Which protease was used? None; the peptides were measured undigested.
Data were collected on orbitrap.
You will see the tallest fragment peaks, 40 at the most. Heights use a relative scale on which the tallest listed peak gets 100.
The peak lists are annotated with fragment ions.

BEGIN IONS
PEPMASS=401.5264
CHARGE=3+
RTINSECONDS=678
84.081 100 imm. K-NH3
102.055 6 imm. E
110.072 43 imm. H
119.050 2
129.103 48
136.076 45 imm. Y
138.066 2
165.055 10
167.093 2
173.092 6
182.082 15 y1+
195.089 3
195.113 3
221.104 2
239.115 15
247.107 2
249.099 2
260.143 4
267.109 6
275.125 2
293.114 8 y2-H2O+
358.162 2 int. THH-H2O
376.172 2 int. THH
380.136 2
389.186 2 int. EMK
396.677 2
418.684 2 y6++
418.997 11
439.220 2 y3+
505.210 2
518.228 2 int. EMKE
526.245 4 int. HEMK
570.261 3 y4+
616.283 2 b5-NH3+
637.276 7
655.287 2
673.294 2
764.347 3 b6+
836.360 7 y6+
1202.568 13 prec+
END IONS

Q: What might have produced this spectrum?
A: KTHHEMKEY
Certainty: firm
Other contenders: -

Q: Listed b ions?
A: b6.

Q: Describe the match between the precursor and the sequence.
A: The calculated m/z equals 401.5256; accordingly, the error equals +2.0 ppm.

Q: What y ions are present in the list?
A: y1, y3, y4 and y6.